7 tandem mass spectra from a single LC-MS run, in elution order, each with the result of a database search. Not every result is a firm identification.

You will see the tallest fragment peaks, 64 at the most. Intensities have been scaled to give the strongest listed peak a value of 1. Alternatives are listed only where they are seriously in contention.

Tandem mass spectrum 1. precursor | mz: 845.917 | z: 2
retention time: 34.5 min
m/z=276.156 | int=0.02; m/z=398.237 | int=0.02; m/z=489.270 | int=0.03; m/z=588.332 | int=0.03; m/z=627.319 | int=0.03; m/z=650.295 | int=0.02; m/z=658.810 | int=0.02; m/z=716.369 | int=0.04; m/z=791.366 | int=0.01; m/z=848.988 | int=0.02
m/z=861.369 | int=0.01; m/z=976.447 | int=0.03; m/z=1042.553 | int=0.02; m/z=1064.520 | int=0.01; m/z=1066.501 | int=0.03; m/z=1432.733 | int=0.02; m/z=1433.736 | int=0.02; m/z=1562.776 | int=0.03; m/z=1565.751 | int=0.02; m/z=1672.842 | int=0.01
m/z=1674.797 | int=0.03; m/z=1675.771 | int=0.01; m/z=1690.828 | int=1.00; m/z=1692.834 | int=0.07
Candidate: GAVGINDPDIEVNVEK and a sodium ion in place of a proton (+21.982 Da), position not fixed by the fragments - 40%
Peak labels:
m/z=276.156 | int=0.02 | id=y2; m/z=398.237 | int=0.02 | id=b5; m/z=489.270 | int=0.03 | id=y4; m/z=588.332 | int=0.03 | id=y5; m/z=627.319 | int=0.03 | id=b7; m/z=650.295 | int=0.02 | id=unassigned; m/z=658.810 | int=0.02 | id=unassigned; m/z=716.369 | int=0.04 | id=unassigned; m/z=791.366 | int=0.01 | id=unassigned; m/z=848.988 | int=0.02 | id=unassigned
m/z=861.369 | int=0.01 | id=b9; m/z=976.447 | int=0.03 | id=unassigned; m/z=1042.553 | int=0.02 | id=unassigned; m/z=1064.520 | int=0.01 | id=y9; m/z=1066.501 | int=0.03 | id=unassigned; m/z=1432.733 | int=0.02 | id=unassigned; m/z=1433.736 | int=0.02 | id=unassigned; m/z=1562.776 | int=0.03 | id=y14; m/z=1565.751 | int=0.02 | id=unassigned; m/z=1672.842 | int=0.01 | id=unassigned
m/z=1674.797 | int=0.03 | id=unassigned; m/z=1675.771 | int=0.01 | id=unassigned; m/z=1690.828 | int=1.00 | id=parent; m/z=1692.834 | int=0.07 | id=unassigned

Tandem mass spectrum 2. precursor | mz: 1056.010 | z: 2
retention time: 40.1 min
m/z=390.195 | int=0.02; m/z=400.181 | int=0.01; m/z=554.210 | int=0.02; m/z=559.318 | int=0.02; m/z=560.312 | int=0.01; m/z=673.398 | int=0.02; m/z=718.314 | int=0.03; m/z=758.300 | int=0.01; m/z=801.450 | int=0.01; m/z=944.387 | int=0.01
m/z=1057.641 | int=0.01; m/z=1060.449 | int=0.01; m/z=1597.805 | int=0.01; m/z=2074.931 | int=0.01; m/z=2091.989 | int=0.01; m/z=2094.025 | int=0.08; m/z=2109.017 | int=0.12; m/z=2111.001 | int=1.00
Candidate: LGDNNGFGGEVSYQLGLN(deam)QK - 55% / LGDNNGFGGEVSYQLGLNQ(deam)K - 30%
Peak labels (best match):
m/z=390.195 | int=0.02 | id=y3; m/z=400.181 | int=0.01 | id=b4; m/z=554.210 | int=0.02 | id=b6-NH3; m/z=559.318 | int=0.02 | id=unassigned; m/z=560.312 | int=0.01 | id=y5; m/z=673.398 | int=0.02 | id=y6; m/z=718.314 | int=0.03 | id=b7; m/z=758.300 | int=0.01 | id=b8-NH3; m/z=801.450 | int=0.01 | id=y7; m/z=944.387 | int=0.01 | id=b10-NH3
m/z=1057.641 | int=0.01 | id=unassigned; m/z=1060.449 | int=0.01 | id=b11; m/z=1597.805 | int=0.01 | id=y15; m/z=2074.931 | int=0.01 | id=unassigned; m/z=2091.989 | int=0.01 | id=unassigned; m/z=2094.025 | int=0.08 | id=unassigned; m/z=2109.017 | int=0.12 | id=unassigned; m/z=2111.001 | int=1.00 | id=parent

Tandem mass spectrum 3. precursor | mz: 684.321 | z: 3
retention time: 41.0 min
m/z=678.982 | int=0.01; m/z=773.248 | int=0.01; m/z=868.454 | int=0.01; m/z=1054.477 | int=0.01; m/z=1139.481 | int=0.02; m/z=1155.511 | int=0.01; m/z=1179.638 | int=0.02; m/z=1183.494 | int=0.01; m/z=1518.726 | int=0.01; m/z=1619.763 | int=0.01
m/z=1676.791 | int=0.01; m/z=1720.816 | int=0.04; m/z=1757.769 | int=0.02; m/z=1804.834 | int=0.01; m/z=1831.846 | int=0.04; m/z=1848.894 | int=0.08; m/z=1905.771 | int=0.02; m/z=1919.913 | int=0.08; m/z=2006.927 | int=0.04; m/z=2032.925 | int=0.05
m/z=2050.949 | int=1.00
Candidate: MAQTTSDVPITPAGVYSFK and a potassium ion in place of a proton (+37.956 Da), position not fixed by the fragments - 90%
Species: Flavobacterium johnsoniae
Peak labels:
m/z=678.982 | int=0.01 | id=unassigned; m/z=773.248 | int=0.01 | id=b7; m/z=868.454 | int=0.01 | id=y8; m/z=1054.477 | int=0.01 | id=unassigned; m/z=1139.481 | int=0.02 | id=unassigned; m/z=1155.511 | int=0.01 | id=a11; m/z=1179.638 | int=0.02 | id=y11; m/z=1183.494 | int=0.01 | id=b11; m/z=1518.726 | int=0.01 | id=y14; m/z=1619.763 | int=0.01 | id=y15
m/z=1676.791 | int=0.01 | id=unassigned; m/z=1720.816 | int=0.04 | id=y16; m/z=1757.769 | int=0.02 | id=b17; m/z=1804.834 | int=0.01 | id=unassigned; m/z=1831.846 | int=0.04 | id=y17-NH3; m/z=1848.894 | int=0.08 | id=y17; m/z=1905.771 | int=0.02 | id=unassigned; m/z=1919.913 | int=0.08 | id=y18; m/z=2006.927 | int=0.04 | id=unassigned; m/z=2032.925 | int=0.05 | id=unassigned
m/z=2050.949 | int=1.00 | id=parent

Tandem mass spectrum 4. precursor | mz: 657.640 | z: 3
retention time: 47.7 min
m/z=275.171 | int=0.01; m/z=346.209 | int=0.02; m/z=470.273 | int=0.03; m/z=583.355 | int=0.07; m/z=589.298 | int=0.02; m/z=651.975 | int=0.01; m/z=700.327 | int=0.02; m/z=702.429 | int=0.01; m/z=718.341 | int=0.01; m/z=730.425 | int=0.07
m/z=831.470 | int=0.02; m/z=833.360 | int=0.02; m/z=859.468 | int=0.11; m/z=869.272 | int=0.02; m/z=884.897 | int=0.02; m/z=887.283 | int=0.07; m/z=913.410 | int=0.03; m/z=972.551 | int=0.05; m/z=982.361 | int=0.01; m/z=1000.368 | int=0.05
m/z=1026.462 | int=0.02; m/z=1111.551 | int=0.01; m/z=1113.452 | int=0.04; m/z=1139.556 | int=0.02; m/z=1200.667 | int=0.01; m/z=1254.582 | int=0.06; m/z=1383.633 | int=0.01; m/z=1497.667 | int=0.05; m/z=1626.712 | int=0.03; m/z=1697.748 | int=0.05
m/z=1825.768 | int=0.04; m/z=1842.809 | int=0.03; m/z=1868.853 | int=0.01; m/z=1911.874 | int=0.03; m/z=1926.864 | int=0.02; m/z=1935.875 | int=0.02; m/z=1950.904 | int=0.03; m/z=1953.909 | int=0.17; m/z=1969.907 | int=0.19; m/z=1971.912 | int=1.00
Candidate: unidentified

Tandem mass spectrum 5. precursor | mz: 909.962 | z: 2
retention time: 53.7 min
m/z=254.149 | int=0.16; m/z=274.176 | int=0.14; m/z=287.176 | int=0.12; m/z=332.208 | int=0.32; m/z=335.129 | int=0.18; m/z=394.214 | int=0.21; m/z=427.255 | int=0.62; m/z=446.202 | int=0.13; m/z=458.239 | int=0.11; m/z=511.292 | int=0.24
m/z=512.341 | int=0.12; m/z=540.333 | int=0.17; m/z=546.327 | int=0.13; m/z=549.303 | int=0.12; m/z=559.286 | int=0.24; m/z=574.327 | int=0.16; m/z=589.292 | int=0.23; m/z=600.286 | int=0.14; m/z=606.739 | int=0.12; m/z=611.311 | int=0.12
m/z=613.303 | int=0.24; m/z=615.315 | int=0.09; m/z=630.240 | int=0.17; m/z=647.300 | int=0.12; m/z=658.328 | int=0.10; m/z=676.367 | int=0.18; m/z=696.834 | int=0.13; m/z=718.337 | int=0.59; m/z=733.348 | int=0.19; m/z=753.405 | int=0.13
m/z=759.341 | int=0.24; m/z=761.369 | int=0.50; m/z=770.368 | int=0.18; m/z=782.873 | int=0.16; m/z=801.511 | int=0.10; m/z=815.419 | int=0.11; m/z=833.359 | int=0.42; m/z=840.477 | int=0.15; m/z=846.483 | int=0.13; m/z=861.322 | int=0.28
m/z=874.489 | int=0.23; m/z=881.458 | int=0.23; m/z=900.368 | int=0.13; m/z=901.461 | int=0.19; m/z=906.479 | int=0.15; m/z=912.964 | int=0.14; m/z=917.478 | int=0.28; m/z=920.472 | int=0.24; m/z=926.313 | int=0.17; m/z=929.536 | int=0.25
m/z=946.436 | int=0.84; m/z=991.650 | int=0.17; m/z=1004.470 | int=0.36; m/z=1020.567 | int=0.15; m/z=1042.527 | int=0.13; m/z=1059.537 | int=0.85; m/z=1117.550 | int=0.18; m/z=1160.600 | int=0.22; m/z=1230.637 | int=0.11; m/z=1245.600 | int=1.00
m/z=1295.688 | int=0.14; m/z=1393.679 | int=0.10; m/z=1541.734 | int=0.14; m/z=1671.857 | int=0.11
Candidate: ALELFE(cam)LIDENEAAGK - 40%
Peak labels:
m/z=254.149 | int=0.16 | id=unassigned; m/z=274.176 | int=0.14 | id=unassigned; m/z=287.176 | int=0.12 | id=unassigned; m/z=332.208 | int=0.32 | id=unassigned; m/z=335.129 | int=0.18 | id=unassigned; m/z=394.214 | int=0.21 | id=unassigned; m/z=427.255 | int=0.62 | id=b4; m/z=446.202 | int=0.13 | id=unassigned; m/z=458.239 | int=0.11 | id=unassigned; m/z=511.292 | int=0.24 | id=unassigned
m/z=512.341 | int=0.12 | id=unassigned; m/z=540.333 | int=0.17 | id=unassigned; m/z=546.327 | int=0.13 | id=a5; m/z=549.303 | int=0.12 | id=unassigned; m/z=559.286 | int=0.24 | id=unassigned; m/z=574.327 | int=0.16 | id=b5; m/z=589.292 | int=0.23 | id=y6; m/z=600.286 | int=0.14 | id=unassigned; m/z=606.739 | int=0.12 | id=unassigned; m/z=611.311 | int=0.12 | id=unassigned
m/z=613.303 | int=0.24 | id=unassigned; m/z=615.315 | int=0.09 | id=unassigned; m/z=630.240 | int=0.17 | id=unassigned; m/z=647.300 | int=0.12 | id=unassigned; m/z=658.328 | int=0.10 | id=unassigned; m/z=676.367 | int=0.18 | id=unassigned; m/z=696.834 | int=0.13 | id=y12++; m/z=718.337 | int=0.59 | id=y7; m/z=733.348 | int=0.19 | id=unassigned; m/z=753.405 | int=0.13 | id=unassigned
m/z=759.341 | int=0.24 | id=unassigned; m/z=761.369 | int=0.50 | id=unassigned; m/z=770.368 | int=0.18 | id=unassigned; m/z=782.873 | int=0.16 | id=unassigned; m/z=801.511 | int=0.10 | id=unassigned; m/z=815.419 | int=0.11 | id=unassigned; m/z=833.359 | int=0.42 | id=y8; m/z=840.477 | int=0.15 | id=unassigned; m/z=846.483 | int=0.13 | id=unassigned; m/z=861.322 | int=0.28 | id=unassigned
m/z=874.489 | int=0.23 | id=unassigned; m/z=881.458 | int=0.23 | id=unassigned; m/z=900.368 | int=0.13 | id=unassigned; m/z=901.461 | int=0.19 | id=parent-NH3++; m/z=906.479 | int=0.15 | id=unassigned; m/z=912.964 | int=0.14 | id=unassigned; m/z=917.478 | int=0.28 | id=unassigned; m/z=920.472 | int=0.24 | id=unassigned; m/z=926.313 | int=0.17 | id=unassigned; m/z=929.536 | int=0.25 | id=unassigned
m/z=946.436 | int=0.84 | id=y9; m/z=991.650 | int=0.17 | id=unassigned; m/z=1004.470 | int=0.36 | id=unassigned; m/z=1020.567 | int=0.15 | id=unassigned; m/z=1042.527 | int=0.13 | id=unassigned; m/z=1059.537 | int=0.85 | id=y10; m/z=1117.550 | int=0.18 | id=unassigned; m/z=1160.600 | int=0.22 | id=unassigned; m/z=1230.637 | int=0.11 | id=b10; m/z=1245.600 | int=1.00 | id=y11
m/z=1295.688 | int=0.14 | id=unassigned; m/z=1393.679 | int=0.10 | id=unassigned; m/z=1541.734 | int=0.14 | id=unassigned; m/z=1671.857 | int=0.11 | id=unassigned

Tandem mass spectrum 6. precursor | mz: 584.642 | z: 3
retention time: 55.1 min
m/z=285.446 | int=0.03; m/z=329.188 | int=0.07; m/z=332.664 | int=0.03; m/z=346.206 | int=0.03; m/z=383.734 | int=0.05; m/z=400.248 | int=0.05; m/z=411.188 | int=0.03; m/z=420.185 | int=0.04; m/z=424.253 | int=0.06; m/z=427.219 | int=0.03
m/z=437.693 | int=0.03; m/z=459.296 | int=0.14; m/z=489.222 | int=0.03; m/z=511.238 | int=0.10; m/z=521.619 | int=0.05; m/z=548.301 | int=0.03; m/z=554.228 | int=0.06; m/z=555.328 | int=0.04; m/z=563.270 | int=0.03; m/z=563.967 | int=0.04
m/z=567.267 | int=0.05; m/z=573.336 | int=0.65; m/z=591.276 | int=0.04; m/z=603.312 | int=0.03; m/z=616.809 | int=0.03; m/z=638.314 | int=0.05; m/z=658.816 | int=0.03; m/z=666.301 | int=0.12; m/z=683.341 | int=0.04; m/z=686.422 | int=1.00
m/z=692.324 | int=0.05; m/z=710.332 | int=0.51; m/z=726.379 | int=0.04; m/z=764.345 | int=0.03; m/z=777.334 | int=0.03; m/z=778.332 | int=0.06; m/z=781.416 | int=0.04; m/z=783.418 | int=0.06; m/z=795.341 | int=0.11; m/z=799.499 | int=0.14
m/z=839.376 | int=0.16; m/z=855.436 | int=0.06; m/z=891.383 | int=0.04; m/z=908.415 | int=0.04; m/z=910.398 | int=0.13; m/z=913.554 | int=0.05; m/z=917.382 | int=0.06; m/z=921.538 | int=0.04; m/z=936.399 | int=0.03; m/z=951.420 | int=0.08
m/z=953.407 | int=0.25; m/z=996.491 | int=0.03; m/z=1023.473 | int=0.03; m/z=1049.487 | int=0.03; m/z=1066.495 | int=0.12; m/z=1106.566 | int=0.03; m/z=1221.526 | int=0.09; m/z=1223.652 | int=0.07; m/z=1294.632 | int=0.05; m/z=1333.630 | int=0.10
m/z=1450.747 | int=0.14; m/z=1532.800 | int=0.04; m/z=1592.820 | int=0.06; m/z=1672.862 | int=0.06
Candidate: TSLVEGVENILNLQAK and an aluminium ion in place of three protons (+23.958 Da), position not fixed by the fragments - 40%
Peak labels:
m/z=285.446 | int=0.03 | id=unassigned; m/z=329.188 | int=0.07 | id=y3-NH3; m/z=332.664 | int=0.03 | id=unassigned; m/z=346.206 | int=0.03 | id=y3; m/z=383.734 | int=0.05 | id=unassigned; m/z=400.248 | int=0.05 | id=y7++; m/z=411.188 | int=0.03 | id=unassigned; m/z=420.185 | int=0.04 | id=unassigned; m/z=424.253 | int=0.06 | id=unassigned; m/z=427.219 | int=0.03 | id=unassigned
m/z=437.693 | int=0.03 | id=unassigned; m/z=459.296 | int=0.14 | id=y4; m/z=489.222 | int=0.03 | id=unassigned; m/z=511.238 | int=0.10 | id=unassigned; m/z=521.619 | int=0.05 | id=unassigned; m/z=548.301 | int=0.03 | id=unassigned; m/z=554.228 | int=0.06 | id=unassigned; m/z=555.328 | int=0.04 | id=unassigned; m/z=563.270 | int=0.03 | id=unassigned; m/z=563.967 | int=0.04 | id=unassigned
m/z=567.267 | int=0.05 | id=unassigned; m/z=573.336 | int=0.65 | id=y5; m/z=591.276 | int=0.04 | id=unassigned; m/z=603.312 | int=0.03 | id=y11-NH3++; m/z=616.809 | int=0.03 | id=unassigned; m/z=638.314 | int=0.05 | id=unassigned; m/z=658.816 | int=0.03 | id=unassigned; m/z=666.301 | int=0.12 | id=unassigned; m/z=683.341 | int=0.04 | id=unassigned; m/z=686.422 | int=1.00 | id=y6
m/z=692.324 | int=0.05 | id=unassigned; m/z=710.332 | int=0.51 | id=unassigned; m/z=726.379 | int=0.04 | id=unassigned; m/z=764.345 | int=0.03 | id=unassigned; m/z=777.334 | int=0.03 | id=unassigned; m/z=778.332 | int=0.06 | id=unassigned; m/z=781.416 | int=0.04 | id=unassigned; m/z=783.418 | int=0.06 | id=unassigned; m/z=795.341 | int=0.11 | id=unassigned; m/z=799.499 | int=0.14 | id=y7
m/z=839.376 | int=0.16 | id=b8; m/z=855.436 | int=0.06 | id=unassigned; m/z=891.383 | int=0.04 | id=unassigned; m/z=908.415 | int=0.04 | id=unassigned; m/z=910.398 | int=0.13 | id=unassigned; m/z=913.554 | int=0.05 | id=y8; m/z=917.382 | int=0.06 | id=unassigned; m/z=921.538 | int=0.04 | id=unassigned; m/z=936.399 | int=0.03 | id=b9-NH3; m/z=951.420 | int=0.08 | id=unassigned
m/z=953.407 | int=0.25 | id=b9; m/z=996.491 | int=0.03 | id=unassigned; m/z=1023.473 | int=0.03 | id=unassigned; m/z=1049.487 | int=0.03 | id=b10-NH3; m/z=1066.495 | int=0.12 | id=b10; m/z=1106.566 | int=0.03 | id=unassigned; m/z=1221.526 | int=0.09 | id=unassigned; m/z=1223.652 | int=0.07 | id=unassigned; m/z=1294.632 | int=0.05 | id=unassigned; m/z=1333.630 | int=0.10 | id=unassigned
m/z=1450.747 | int=0.14 | id=y13; m/z=1532.800 | int=0.04 | id=unassigned; m/z=1592.820 | int=0.06 | id=unassigned; m/z=1672.862 | int=0.06 | id=unassigned

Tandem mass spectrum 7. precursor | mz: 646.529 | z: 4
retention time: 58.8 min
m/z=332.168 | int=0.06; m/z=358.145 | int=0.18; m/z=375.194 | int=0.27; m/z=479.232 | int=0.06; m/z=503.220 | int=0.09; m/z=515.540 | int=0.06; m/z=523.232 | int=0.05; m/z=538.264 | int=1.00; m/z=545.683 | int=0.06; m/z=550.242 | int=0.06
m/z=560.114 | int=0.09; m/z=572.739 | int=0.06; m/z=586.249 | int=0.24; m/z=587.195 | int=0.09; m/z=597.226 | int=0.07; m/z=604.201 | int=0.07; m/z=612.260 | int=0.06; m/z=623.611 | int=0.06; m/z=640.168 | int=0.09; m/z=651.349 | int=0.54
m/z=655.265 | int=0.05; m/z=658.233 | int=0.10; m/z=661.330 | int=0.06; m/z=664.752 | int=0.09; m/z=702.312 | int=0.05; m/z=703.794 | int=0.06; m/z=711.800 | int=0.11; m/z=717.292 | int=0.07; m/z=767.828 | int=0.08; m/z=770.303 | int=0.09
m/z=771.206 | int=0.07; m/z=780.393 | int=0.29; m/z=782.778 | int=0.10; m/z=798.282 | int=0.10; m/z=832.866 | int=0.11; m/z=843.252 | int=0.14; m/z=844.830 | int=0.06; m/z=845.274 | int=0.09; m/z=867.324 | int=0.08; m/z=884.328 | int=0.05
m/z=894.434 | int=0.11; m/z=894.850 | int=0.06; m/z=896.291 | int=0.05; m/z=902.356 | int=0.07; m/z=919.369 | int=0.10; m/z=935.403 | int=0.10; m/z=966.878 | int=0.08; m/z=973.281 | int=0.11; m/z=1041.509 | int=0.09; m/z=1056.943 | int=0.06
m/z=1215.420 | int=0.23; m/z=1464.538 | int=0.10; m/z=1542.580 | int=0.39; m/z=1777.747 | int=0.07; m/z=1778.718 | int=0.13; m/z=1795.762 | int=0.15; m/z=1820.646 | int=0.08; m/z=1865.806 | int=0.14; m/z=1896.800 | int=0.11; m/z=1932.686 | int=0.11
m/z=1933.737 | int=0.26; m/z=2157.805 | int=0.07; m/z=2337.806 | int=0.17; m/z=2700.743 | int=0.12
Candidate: LGDNADMAM(ox)IELVDFNELYNGGK, carrying a calcium ion in place of two protons (+37.947 Da) at an undetermined site - 85%
Species: Flavobacterium johnsoniae
Peak labels:
m/z=332.168 | int=0.06 | id=int AM(ox)I; m/z=358.145 | int=0.18 | id=unassigned; m/z=375.194 | int=0.27 | id=y4; m/z=479.232 | int=0.06 | id=unassigned; m/z=503.220 | int=0.09 | id=unassigned; m/z=515.540 | int=0.06 | id=unassigned; m/z=523.232 | int=0.05 | id=unassigned; m/z=538.264 | int=1.00 | id=y5; m/z=545.683 | int=0.06 | id=unassigned; m/z=550.242 | int=0.06 | id=unassigned
m/z=560.114 | int=0.09 | id=unassigned; m/z=572.739 | int=0.06 | id=unassigned; m/z=586.249 | int=0.24 | id=b6; m/z=587.195 | int=0.09 | id=unassigned; m/z=597.226 | int=0.07 | id=unassigned; m/z=604.201 | int=0.07 | id=unassigned; m/z=612.260 | int=0.06 | id=unassigned; m/z=623.611 | int=0.06 | id=unassigned; m/z=640.168 | int=0.09 | id=unassigned; m/z=651.349 | int=0.54 | id=y6
m/z=655.265 | int=0.05 | id=unassigned; m/z=658.233 | int=0.10 | id=unassigned; m/z=661.330 | int=0.06 | id=unassigned; m/z=664.752 | int=0.09 | id=unassigned; m/z=702.312 | int=0.05 | id=unassigned; m/z=703.794 | int=0.06 | id=unassigned; m/z=711.800 | int=0.11 | id=unassigned; m/z=717.292 | int=0.07 | id=b7; m/z=767.828 | int=0.08 | id=unassigned; m/z=770.303 | int=0.09 | id=b8-H2O
m/z=771.206 | int=0.07 | id=unassigned; m/z=780.393 | int=0.29 | id=y7; m/z=782.778 | int=0.10 | id=unassigned; m/z=798.282 | int=0.10 | id=unassigned; m/z=832.866 | int=0.11 | id=unassigned; m/z=843.252 | int=0.14 | id=unassigned; m/z=844.830 | int=0.06 | id=unassigned; m/z=845.274 | int=0.09 | id=unassigned; m/z=867.324 | int=0.08 | id=unassigned; m/z=884.328 | int=0.05 | id=unassigned
m/z=894.434 | int=0.11 | id=y8; m/z=894.850 | int=0.06 | id=unassigned; m/z=896.291 | int=0.05 | id=unassigned; m/z=902.356 | int=0.07 | id=unassigned; m/z=919.369 | int=0.10 | id=unassigned; m/z=935.403 | int=0.10 | id=unassigned; m/z=966.878 | int=0.08 | id=unassigned; m/z=973.281 | int=0.11 | id=unassigned; m/z=1041.509 | int=0.09 | id=y9; m/z=1056.943 | int=0.06 | id=y18++
m/z=1215.420 | int=0.23 | id=b11; m/z=1464.538 | int=0.10 | id=unassigned; m/z=1542.580 | int=0.39 | id=unassigned; m/z=1777.747 | int=0.07 | id=unassigned; m/z=1778.718 | int=0.13 | id=unassigned; m/z=1795.762 | int=0.15 | id=y15; m/z=1820.646 | int=0.08 | id=unassigned; m/z=1865.806 | int=0.14 | id=unassigned; m/z=1896.800 | int=0.11 | id=unassigned; m/z=1932.686 | int=0.11 | id=unassigned
m/z=1933.737 | int=0.26 | id=unassigned; m/z=2157.805 | int=0.07 | id=unassigned; m/z=2337.806 | int=0.17 | id=unassigned; m/z=2700.743 | int=0.12 | id=unassigned

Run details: The sample was obtained from Flavobacterium johnsoniae. Digestion enzyme: trypsin. MS/MS acquired on timsTOF Pro.